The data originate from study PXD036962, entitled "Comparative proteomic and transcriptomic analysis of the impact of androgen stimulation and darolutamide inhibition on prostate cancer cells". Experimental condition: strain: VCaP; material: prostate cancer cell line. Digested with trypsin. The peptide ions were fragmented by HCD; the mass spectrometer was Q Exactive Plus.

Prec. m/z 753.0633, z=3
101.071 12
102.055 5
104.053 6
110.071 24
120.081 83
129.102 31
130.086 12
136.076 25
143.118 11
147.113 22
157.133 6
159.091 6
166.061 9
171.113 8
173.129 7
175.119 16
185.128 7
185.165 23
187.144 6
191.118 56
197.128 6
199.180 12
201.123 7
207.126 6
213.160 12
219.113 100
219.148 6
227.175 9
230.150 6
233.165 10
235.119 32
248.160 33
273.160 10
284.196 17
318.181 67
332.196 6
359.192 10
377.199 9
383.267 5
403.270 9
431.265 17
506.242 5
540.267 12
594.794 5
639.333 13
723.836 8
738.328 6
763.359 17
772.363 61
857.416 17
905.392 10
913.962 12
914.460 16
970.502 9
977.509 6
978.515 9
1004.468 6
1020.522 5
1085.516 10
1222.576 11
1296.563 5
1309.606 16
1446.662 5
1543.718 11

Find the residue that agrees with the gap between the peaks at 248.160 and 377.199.
Delta = 129.039; match: glutamate (E) (residue mass 129.043).

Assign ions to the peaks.
102.06,Imm-E
104.05,Imm-M
110.07,Imm-H
120.08,Imm-F
129.10,y1-H2O+
130.09,y1-NH3+
136.08,Imm-Y
143.12,LG-CO internal
147.11,y1+
171.11,LG internal
185.17,VI-CO internal
191.12,a2+
199.18,IL-CO internal
213.16,VI internal
219.11,b2+
227.18,IL internal
230.15,y2-H2O+
235.12,PH internal
248.16,y2+
284.20,ILG internal
318.18,b3+
359.19,y3-H2O+
377.20,y3+
383.27,VILG internal
403.27,a4+
431.27,b4+
540.27,y4+
639.33,y5+
723.84,y12++
763.36,y13-H2O++
772.36,y13++
857.42,y15++
913.96,y16++
914.46,y16++ iso1
970.50,y17++
1085.52,y9+
1222.58,y10+
1309.61,y11+
1446.66,y12+
1543.72,y13+

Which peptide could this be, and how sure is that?
AFVILGIPHSHSMLDVYETK (almost certain)

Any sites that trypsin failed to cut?
Count: 0.

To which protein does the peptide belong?
FAST kinase domain-containing protein 5, mitochondrial (FASTKD5, Q7L8L6), residues 212 to 231.

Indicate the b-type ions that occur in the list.
b2, b3 and b4.

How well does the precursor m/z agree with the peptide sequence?
A theoretical m/z of 753.0610 puts the error at +3.0 ppm.